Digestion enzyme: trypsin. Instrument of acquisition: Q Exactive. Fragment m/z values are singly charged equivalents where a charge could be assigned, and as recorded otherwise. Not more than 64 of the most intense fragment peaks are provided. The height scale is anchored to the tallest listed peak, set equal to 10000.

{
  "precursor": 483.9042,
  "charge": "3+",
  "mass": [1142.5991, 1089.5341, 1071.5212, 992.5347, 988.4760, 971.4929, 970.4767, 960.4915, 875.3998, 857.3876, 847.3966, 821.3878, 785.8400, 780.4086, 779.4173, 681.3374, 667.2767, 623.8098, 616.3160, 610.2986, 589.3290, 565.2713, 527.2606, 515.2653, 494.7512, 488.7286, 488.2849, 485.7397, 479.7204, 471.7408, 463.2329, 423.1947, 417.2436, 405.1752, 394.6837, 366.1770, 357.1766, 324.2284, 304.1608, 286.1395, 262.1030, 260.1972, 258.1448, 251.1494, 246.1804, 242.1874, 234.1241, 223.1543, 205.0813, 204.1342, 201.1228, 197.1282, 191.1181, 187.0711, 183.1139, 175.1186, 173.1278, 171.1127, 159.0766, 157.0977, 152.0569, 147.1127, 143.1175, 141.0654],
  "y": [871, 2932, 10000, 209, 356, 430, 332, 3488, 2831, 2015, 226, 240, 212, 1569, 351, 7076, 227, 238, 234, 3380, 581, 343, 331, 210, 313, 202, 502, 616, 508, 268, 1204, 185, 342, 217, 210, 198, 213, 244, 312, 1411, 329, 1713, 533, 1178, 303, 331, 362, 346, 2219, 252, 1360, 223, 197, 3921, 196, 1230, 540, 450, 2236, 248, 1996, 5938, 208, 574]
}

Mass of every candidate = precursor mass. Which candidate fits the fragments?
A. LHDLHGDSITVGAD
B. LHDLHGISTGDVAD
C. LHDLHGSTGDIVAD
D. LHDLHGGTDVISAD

Option: A; peptide: LHDLHGDSITVGAD.

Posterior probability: 99%
Annotated peaks:
ion	m/z
b10-H2O+	1071.5212
y2-H2O+	187.0711
a9+	960.4915
b10+	1089.5341
b8+	875.3998
y2+	205.0813
b8-H2O+	857.3876
b2+	251.1494
b9-H2O++	485.7397
internal TVG	258.1448
b9+	988.4760
a2+	223.1543
b9-H2O+	970.4767
y3+	262.1030
b9++	494.7512
b5+	616.3160
b7++	394.6837
b3+	366.1770
internal DLHG	423.1947